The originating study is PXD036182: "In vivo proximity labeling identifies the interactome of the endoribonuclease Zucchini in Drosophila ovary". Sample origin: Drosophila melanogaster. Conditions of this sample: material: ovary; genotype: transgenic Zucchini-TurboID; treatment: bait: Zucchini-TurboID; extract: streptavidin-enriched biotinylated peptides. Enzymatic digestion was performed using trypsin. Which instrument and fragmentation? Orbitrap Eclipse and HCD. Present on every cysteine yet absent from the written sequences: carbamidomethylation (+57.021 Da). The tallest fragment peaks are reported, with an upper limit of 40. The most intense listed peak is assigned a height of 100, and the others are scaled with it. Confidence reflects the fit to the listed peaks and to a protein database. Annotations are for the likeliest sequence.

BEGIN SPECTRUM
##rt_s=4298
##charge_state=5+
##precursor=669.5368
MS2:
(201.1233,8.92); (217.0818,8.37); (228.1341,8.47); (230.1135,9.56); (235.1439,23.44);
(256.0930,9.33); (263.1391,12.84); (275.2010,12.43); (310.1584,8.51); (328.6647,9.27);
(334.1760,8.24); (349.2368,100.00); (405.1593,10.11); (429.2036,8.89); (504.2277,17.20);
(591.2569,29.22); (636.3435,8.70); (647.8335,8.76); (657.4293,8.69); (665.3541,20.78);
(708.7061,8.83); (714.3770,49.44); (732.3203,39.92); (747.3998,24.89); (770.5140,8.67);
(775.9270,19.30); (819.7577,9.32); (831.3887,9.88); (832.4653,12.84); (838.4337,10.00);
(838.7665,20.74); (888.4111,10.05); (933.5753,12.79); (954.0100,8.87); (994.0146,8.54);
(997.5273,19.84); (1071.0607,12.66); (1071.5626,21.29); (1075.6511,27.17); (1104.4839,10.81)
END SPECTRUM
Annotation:
ion	m/z
y10(2+)	647.83
y12(2+)	775.93
y13(2+)	832.47
y15(2+)	954.01
y15(3+)	636.34
y16(2+)	997.53
y16(3+)	665.35
y17(2+)	1071.06
y17(3+)	714.38
y18(3+)	747.40
y21(3+)	838.43
b4	504.23
b6	732.32
b7	831.39
b8	888.41
b10	1104.48
internal-SE	217.08
internal-PFC	405.16
y21(3+)+i	838.77
y17(2+)+i	1071.56
Candidates:
* VPFCPMVGSEVFSNEIKKTEVLMENFRR, probability 0.90
Formula: C148H235N39O43S3; Mass error: -2.6 ppm; Intensity explained: 51%; Bonds covered: 11 of 27; Order taken from the database: V1-C4, P5-M6, S9-E10, N14-E15, T19-R28
Probable second peptide in the scan: YVAAYLLAVLGGK, charge 2, m/z 669.40; its peaks: b2 263.14, b3 334.18, y7 657.43, y8 770.51, y9 933.58, y11 1075.65